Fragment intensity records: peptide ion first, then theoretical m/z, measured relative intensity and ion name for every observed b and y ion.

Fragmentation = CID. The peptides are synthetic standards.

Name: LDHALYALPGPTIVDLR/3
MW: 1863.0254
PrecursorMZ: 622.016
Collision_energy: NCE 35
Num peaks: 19
288.203 6 y2
392.703 1 b7^2
407.245 6 y7^2
435.756 11 y8^2
449.245 12 b8^2
484.282 100 y9^2
497.771 2 b9^2
502.298 3 y4
526.282 4 b10^2
540.824 3 y10^2
681.874 3 b13^2
713.362 1 b6
784.399 8 b7
788.922 4 b15^2
813.483 5 y7
870.504 3 y8
897.483 37 b8
967.557 16 y9
1051.557 2 b10

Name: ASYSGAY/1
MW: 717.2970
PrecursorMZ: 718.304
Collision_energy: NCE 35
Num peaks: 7
310.140 3 y3
397.172 15 y4
409.172 12 b4
466.193 11 b5
537.230 100 b6
560.235 21 y5
647.267 4 y6

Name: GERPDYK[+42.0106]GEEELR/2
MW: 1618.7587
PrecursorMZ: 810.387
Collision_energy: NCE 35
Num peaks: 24
288.203 30 y2
343.172 23 b3
417.246 9 y3
440.225 2 b4
537.746 15 b9^2
546.288 18 y4
555.252 90 b5
602.267 2 b10^2
639.304 4 y10^2
675.331 2 y5
717.355 3 y11^2
718.315 4 b6
732.352 7 y6
781.876 2 y12^2
888.421 9 b7
902.458 5 y7
945.442 5 b8
1065.521 100 y8
1074.485 21 b9
1180.548 1 y9
1203.528 14 b10
1277.601 35 y10
1332.570 39 b11
1445.654 11 b12

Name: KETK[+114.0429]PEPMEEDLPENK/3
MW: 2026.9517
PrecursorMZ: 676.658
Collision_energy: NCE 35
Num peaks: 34
244.129 1 y4^2
258.145 1 b2
261.156 7 y2
358.185 2 y6^2
359.193 3 b3
390.198 1 y3
414.217 5 b6^2
462.743 4 b7^2
487.251 49 y4
528.263 17 b8^2
552.747 1 y9^2
592.784 22 b9^2
600.335 16 y5
601.330 100 b4
657.306 16 b10^2
698.383 3 b5
714.322 27 y12^2
715.362 26 y6
771.361 58 b12^2
819.888 1 b13^2
827.426 37 b6
835.391 2 y13^2
844.405 20 y7
884.409 12 b14^2
885.914 4 y14^2
924.479 1 b7
941.430 10 b15^2
950.436 7 y15^2
973.447 17 y8
1055.519 5 b8
1104.488 3 y9
1184.562 2 b9
1201.541 10 y10
1427.636 1 y12